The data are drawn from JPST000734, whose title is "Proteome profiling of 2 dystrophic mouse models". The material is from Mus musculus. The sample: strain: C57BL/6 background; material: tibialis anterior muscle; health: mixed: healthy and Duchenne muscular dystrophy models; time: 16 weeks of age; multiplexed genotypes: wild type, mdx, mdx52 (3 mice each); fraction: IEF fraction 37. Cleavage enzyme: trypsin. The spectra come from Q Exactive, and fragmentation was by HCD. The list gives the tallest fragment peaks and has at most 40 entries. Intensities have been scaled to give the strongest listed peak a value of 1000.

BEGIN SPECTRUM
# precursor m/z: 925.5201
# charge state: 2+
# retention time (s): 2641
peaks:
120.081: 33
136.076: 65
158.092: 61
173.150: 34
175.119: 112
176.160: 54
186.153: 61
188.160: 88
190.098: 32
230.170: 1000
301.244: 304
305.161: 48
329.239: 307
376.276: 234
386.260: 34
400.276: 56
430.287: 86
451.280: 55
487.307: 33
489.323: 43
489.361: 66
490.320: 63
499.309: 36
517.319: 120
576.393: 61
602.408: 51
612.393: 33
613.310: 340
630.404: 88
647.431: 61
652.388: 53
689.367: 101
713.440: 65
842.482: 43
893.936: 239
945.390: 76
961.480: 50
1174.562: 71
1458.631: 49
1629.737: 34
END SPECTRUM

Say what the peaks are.
| m/z | ion |
|---|---|
| 376.276 | y(1) |
| 489.361 | y(2) |
| 576.393 | y(3) |
| 647.431 | y(4) |
| 329.239 | b(1) |
| 400.276 | b(2) |
| 487.307 | b(3) |
| 689.367 | b(5) |
| 961.480 | b(8) |
| 630.404 | y(4)-NH3 |
| 301.244 | a(1) |
| 230.170 | cleaved tag |

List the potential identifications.
  (+229.16)-VASSDASNIEASIK(+229.16) [very strong, 99%]

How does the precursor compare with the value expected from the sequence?
Computed m/z 925.5172, giving +3.1 ppm error.